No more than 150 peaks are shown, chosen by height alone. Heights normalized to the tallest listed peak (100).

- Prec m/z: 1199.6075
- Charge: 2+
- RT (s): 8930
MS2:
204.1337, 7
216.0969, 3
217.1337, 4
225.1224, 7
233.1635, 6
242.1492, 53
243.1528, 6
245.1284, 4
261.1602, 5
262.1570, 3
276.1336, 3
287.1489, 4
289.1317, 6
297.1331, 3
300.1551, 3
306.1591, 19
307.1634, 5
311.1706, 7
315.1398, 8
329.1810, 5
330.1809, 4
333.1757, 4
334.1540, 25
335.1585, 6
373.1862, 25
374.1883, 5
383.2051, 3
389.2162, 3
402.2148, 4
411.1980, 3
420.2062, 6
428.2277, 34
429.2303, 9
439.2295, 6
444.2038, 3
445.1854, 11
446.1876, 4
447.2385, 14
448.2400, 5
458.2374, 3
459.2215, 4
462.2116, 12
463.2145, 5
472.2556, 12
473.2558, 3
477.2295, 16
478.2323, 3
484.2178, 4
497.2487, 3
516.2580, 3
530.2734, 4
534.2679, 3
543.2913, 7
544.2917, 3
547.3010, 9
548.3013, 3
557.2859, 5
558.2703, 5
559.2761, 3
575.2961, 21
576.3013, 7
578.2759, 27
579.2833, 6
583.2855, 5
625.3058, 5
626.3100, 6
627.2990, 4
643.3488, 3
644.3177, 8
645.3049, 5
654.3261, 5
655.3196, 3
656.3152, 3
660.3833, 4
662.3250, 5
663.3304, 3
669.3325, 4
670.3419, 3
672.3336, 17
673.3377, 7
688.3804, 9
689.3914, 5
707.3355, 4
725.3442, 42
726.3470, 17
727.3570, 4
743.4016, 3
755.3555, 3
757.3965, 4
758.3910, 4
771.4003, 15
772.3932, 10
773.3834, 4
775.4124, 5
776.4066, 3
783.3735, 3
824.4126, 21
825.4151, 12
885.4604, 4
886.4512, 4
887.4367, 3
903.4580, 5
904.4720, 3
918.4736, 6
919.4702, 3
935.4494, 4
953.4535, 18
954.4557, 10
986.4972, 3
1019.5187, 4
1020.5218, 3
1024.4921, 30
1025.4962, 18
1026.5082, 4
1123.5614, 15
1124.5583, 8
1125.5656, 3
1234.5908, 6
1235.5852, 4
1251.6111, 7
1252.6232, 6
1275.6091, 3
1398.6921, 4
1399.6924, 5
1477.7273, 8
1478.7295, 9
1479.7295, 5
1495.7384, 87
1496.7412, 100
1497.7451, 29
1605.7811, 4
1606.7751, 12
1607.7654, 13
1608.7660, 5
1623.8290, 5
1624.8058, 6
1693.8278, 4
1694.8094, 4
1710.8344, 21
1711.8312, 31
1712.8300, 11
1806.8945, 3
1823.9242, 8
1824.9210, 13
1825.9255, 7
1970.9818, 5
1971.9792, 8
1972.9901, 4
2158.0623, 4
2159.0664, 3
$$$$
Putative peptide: IQWFLSQPFQVAEVFTGSEGK
Estimated confidence: 99%
Other contenders: nothing close
Chemical formula: C113H164N26O32
Intensity explained: 82%
Bond coverage: 18 of 20
Neutral mass: 2397.200 Da
Order taken from the database: I1-Q2, G20-K21
Assignments: y14 M+1 (1496.7412) | y14 (1495.7384) | b2 (242.1492) | y7 (725.3442) | b3 (428.2277) | y16 M+1 (1711.8312) | y10 (1024.4921) | y14 M+2 (1497.7451) | y6 (578.2759) | internal WF (334.1540) | internal QPF (373.1862) | y8 (824.4126) | b4 (575.2961) | y16 (1710.8344) | internal WF-CO (306.1591) | y10 M+1 (1025.4962) | y9 (953.4535) | y7 M+1 (726.3470) | internal PFQVAE (672.3336) | y5 (477.2295) | y11 (1123.5614) | internal WFL (447.2385) | y15-NH3 M+1 (1607.7654) | y17 M+1 (1824.9210) | y15-NH3 (1606.7751) | internal QWF (462.2116) | internal PFQV (472.2556) | y8 M+1 (825.4151) | y16 M+2 (1712.8300) | y9 M+1 (954.4557) | b5 (688.3804) | y14-H2O M+1 (1478.7295) | b3 M+1 (429.2303) | a4 (547.3010) | y11 M+1 (1124.5583) | y17 (1823.9242) | y14-H2O (1477.7273) | y18 M+1 (1971.9792) | b2-NH3 (225.1224) | internal LSQ-H2O (311.1706) | internal PFQVAE M+1 (673.3377) | b4 M+1 (576.3013) | internal PFQVA (543.2913) | y12 (1251.6111) | y2 (204.1337) | y17 M+2 (1825.9255) | y6 M+1 (579.2833) | y12(2+) (626.3100) | y12-NH3 (1234.5908) | b2 M+1 (243.1528) | internal WF M+1 (335.1585) | y4 (420.2062) | internal FL-CO (233.1635) | y12 M+1 (1252.6232) | b6 (775.4124) | y13 M+1 (1399.6924) | internal QPF M+1 (374.1883) | y18 (1970.9818) | internal QWF M+1 (463.2145) | y15-NH3 M+2 (1608.7660) | b4-H2O (557.2859) | internal WFL M+1 (448.2400) | internal LSQ (329.1810) | y14-H2O M+2 (1479.7295) | internal FL (261.1602) | b4-NH3 (558.2703) | internal WF-CO M+1 (307.1634) | y12-NH3 M+1 (1235.5852) | internal PF (245.1284) | internal PF-CO (217.1337) | y7-H2O (707.3355) | y9-H2O (935.4494) | y10 M+2 (1026.5082) | y7 M+2 (727.3570) | y5-H2O (459.2215) | y18 M+2 (1972.9901) | a5 (660.3833) | y3 (333.1757) | b6-NH3 (758.3910) | b7-H2O (885.4604) | y13 (1398.6921) | b6-H2O (757.3965) | b7-NH3 (886.4512) | y15-H2O (1605.7811) | internal FQ (276.1336) | internal PFQV M+1 (473.2558) | a4 M+1 (548.3013) | y17-NH3 (1806.8945) | internal WFLS (534.2679) | internal PFQVA M+1 (544.2917) | b3-NH3 (411.1980) | y11 M+2 (1125.5656) | internal VAE (300.1551) | b4-NH3 M+1 (559.2761) | internal SQ (216.0969) | y5 M+1 (478.2323)

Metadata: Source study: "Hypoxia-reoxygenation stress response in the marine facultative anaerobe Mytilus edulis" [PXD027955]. Sample origin: Mytilus edulis. Sample conditions: material: digestive gland mitochondria; extract: phosphoprotein enrichment; treatment: hypoxia-reoxygenation (10 min anoxia, 15 min reoxygenation). The protease here was trypsin. The spectra were recorded on Q Exactive.